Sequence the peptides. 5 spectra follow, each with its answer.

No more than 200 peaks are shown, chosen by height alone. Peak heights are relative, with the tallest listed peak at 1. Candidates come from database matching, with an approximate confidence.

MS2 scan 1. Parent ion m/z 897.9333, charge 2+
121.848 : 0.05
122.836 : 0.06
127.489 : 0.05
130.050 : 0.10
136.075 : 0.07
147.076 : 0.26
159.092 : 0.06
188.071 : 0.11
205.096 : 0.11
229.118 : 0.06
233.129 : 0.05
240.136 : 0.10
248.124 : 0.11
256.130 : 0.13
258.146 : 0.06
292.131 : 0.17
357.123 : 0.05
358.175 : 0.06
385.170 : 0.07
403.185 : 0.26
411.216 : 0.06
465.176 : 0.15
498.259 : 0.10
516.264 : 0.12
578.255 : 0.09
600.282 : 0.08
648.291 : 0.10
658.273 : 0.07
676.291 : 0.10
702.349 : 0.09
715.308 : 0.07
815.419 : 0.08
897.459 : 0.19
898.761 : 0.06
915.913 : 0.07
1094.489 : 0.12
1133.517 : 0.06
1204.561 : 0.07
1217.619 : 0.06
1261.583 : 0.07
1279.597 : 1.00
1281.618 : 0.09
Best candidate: SSVELPPYSGTVLC[Carbamidomethyl]GTQ
Posterior probability: 90%
Molecular formula: C77H123N19O28S
Bond coverage: 6 of 16
Assignments:
130.050  y1-NH3+
136.075  imm Y
147.076  y1+
229.118  internal VE
240.136  internal GTV-H2O
248.124  y2+
256.130  b3-H2O+
258.146  internal GTV
358.175  internal PPY
385.170  b4-H2O+
403.185  b4+
465.176  y4+
498.259  b5-H2O+
516.264  b5+
578.255  y5+
1217.619  b12+
1261.583  y12-H2O+
1279.597  y12+

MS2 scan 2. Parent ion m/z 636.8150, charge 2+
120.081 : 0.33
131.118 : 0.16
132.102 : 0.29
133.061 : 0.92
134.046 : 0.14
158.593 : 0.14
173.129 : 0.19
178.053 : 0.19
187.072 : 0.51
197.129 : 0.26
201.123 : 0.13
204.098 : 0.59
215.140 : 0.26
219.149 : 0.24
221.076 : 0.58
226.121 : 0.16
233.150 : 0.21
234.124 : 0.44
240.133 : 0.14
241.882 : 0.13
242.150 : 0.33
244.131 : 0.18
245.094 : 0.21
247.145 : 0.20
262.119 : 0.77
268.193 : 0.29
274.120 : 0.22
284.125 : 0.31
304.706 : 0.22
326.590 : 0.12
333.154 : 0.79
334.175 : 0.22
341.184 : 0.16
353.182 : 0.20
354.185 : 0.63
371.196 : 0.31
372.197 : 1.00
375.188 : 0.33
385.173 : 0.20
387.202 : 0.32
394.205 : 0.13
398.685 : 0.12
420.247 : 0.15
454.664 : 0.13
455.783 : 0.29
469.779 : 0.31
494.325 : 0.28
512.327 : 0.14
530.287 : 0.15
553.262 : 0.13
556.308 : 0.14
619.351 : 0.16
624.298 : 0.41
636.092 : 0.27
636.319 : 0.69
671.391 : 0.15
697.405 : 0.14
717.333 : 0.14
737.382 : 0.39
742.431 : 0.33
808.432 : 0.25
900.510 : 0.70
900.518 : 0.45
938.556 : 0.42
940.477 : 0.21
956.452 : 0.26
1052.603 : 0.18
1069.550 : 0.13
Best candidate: NFAPGETPAAIAN
Posterior probability: 99%
Molecular formula: C56H85N15O19
Bond coverage: 6 of 12
Assignments:
120.081  imm F
133.061  y1+
187.072  y2-NH3+
204.098  y2+
226.121  internal APG
234.124  a2+
240.133  internal PAA
245.094  b2-NH3+
262.119  b2+
284.125  internal PGE
333.154  b3+
341.184  internal TPAA
371.196  y4-NH3+
385.173  internal PGET
553.262  internal PGETPA
556.308  y6+
717.333  b7+
940.477  y10+
956.452  b10+
1069.550  b11+

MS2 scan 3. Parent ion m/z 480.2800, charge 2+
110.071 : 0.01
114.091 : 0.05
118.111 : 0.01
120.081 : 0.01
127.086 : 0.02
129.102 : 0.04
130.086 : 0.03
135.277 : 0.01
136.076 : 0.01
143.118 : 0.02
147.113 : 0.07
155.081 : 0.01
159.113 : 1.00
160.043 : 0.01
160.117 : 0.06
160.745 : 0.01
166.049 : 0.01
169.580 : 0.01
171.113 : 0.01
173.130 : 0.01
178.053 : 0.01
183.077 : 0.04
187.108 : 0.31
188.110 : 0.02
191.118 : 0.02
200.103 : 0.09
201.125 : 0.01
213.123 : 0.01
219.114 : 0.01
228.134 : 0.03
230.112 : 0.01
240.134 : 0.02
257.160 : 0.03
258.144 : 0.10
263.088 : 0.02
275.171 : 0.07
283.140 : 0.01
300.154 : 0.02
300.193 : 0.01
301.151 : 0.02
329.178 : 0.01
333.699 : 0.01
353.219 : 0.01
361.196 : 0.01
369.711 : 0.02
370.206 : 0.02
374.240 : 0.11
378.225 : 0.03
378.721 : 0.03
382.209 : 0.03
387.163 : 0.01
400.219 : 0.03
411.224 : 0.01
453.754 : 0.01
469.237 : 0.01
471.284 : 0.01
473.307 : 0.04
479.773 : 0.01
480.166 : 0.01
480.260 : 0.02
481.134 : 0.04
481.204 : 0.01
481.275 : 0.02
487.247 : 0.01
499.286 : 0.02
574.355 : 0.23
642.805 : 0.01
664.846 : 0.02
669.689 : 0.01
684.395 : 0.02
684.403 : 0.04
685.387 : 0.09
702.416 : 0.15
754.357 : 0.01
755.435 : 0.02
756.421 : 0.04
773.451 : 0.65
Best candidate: SVAQTVVQK
Posterior probability: 99%
Molecular formula: C41H74N12O14
Bond coverage: 7 of 8
Assignments:
129.102  y1-H2O+
130.086  y1-NH3+
143.118  internal VA-CO
147.113  y1+
159.113  a2+
160.117  a2+ iso1
171.113  internal VA
173.130  internal TV-CO
187.108  b2+
188.110  b2+ iso1
200.103  internal AQ
201.125  internal TV
228.134  internal VQ
230.112  internal QT
240.134  b3-H2O+
257.160  y2-H2O+
258.144  b3+
275.171  y2+
283.140  internal AQT-H2O
300.193  internal TVV
301.151  internal AQT
374.240  y3+
378.225  y7-H2O++
400.219  internal VAQT
469.237  b5-H2O+
473.307  y4+
487.247  b5+
574.355  y5+
684.403  y6-H2O+
685.387  b7+
702.416  y6+
755.435  y7-H2O+
756.421  y7-NH3+
773.451  y7+

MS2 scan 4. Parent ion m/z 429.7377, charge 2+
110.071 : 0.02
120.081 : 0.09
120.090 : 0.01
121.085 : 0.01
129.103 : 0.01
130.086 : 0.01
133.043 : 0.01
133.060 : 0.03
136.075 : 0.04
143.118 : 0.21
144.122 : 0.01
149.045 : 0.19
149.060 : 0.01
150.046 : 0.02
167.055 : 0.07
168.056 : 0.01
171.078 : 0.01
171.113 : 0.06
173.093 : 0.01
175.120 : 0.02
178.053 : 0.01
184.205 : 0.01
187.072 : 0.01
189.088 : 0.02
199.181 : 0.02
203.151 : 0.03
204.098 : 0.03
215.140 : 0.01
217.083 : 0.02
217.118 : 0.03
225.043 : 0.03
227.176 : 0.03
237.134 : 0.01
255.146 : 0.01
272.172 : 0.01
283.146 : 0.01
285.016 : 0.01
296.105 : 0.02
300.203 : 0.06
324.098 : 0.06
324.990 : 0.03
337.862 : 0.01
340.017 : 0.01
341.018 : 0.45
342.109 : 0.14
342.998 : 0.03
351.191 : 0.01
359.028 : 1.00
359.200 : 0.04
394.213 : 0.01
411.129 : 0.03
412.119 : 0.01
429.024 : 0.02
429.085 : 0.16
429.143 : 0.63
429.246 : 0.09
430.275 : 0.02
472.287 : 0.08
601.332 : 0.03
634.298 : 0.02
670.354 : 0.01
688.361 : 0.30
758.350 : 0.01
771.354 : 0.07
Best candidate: AVSELSPR
Posterior probability: 99%
Molecular formula: C36H63N11O13
Bond coverage: 7 of 7
Assignments:
143.118  a2+
144.122  a2+ iso1
171.113  b2+
175.120  y1+
255.146  y2-NH3+
272.172  y2+
359.200  y3+
394.213  y7++
472.287  y4+
601.332  y5+
670.354  y6-H2O+
688.361  y6+

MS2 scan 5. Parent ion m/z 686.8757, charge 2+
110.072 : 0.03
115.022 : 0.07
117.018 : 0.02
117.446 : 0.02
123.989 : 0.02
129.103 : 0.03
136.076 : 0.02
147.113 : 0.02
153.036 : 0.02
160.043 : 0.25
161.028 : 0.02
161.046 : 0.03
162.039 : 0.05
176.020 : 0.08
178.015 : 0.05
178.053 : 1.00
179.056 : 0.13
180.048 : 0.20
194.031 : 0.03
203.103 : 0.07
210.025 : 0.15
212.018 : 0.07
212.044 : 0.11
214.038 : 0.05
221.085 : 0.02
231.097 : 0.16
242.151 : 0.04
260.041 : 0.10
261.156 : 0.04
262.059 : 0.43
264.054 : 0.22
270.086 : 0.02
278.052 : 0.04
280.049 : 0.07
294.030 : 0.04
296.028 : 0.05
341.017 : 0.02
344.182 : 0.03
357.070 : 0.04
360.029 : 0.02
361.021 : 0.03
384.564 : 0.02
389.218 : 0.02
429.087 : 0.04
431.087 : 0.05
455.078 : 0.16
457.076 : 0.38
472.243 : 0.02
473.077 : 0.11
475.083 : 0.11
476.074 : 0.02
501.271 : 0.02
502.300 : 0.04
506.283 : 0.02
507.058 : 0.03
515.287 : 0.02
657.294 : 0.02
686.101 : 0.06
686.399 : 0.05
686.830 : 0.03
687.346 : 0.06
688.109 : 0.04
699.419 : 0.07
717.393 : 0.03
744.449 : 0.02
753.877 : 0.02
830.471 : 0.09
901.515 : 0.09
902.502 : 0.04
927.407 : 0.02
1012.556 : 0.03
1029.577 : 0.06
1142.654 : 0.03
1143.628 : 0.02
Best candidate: TELQASQILQNK
Posterior probability: 90%
Molecular formula: C58H101N17O21
Bond coverage: 8 of 11
Assignments:
129.103  y1-H2O+
147.113  y1+
203.103  a2+
231.097  b2+
261.156  y2+
344.182  b3+
389.218  y3+
472.243  b4+
502.300  y4+
506.283  y9-H2O++
515.287  y9++
830.471  y7+
901.515  y8+
1012.556  y9-NH3+
1029.577  y9+
1142.654  y10+

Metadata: The sample was prepared from Homo sapiens. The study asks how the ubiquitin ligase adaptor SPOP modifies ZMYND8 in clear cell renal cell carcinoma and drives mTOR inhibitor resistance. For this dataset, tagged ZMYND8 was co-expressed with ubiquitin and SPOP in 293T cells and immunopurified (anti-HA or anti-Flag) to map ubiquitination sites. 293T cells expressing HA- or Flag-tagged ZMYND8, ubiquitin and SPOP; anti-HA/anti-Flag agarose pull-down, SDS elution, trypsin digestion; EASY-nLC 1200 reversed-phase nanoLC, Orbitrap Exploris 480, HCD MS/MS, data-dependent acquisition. The enzyme used for digestion was trypsin. Where isotope peaks gave a fragment's charge, it was converted to its singly charged m/z.